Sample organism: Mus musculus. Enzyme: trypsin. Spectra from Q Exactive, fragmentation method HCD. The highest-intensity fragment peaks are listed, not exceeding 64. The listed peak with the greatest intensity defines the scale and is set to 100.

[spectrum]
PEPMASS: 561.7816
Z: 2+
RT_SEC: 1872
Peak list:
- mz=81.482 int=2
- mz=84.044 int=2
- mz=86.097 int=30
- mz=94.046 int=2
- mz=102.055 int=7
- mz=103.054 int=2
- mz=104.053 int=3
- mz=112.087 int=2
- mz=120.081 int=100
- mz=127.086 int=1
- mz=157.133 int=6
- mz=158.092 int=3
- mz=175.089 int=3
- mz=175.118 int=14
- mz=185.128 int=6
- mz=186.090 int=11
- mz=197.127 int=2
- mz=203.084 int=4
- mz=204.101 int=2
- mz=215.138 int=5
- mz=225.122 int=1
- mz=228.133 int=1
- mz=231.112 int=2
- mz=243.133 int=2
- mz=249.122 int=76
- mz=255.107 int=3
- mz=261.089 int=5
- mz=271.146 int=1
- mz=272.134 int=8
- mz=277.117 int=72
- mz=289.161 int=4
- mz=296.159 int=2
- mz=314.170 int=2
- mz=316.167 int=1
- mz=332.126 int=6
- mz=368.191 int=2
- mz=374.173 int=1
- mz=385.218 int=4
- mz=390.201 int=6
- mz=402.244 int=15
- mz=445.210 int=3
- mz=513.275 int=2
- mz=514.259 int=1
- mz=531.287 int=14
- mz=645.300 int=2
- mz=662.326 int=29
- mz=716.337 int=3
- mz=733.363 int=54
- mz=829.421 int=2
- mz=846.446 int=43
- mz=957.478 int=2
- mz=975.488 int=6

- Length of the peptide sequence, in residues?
  A total of 9 residues.

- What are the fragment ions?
  84.044 immonium E-H2O; 86.097 immonium L/I; 102.055 immonium E; 104.053 immonium M; 112.087 immonium R-NH3; 120.081 immonium F; 157.133 int. IA-CO; 158.092 y1-NH3; 175.089 int. AM-CO; 175.118 y1; 185.128 int. IA; 203.084 int. AM; 215.138 int. EI-CO; 225.122 int. EI-H2O; 228.133 int. LN; 243.133 int. EI; 249.122 a2; 261.089 int. ME; 272.134 y2-NH3; 277.117 b2; 289.161 y2; 296.159 int. EIA-H2O; 314.170 int. EIA; 316.167 int. IAM; 332.126 int. AME; 374.173 int. MEL; 385.218 y3-NH3; 390.201 b3; 402.244 y3; 445.210 int. EIAM; 513.275 y4-H2O; 514.259 y4-NH3; 531.287 y4; 645.300 y5-NH3; 662.326 y5; 716.337 y6-NH3; 733.363 y6; 829.421 y7-NH3; 846.446 y7; 957.478 y8-H2O; 975.488 y8

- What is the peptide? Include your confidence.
  FEIAMELNR
Confidence: 99%

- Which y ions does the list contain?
  y1, y2, y3, y4, y5, y6, y7 and y8.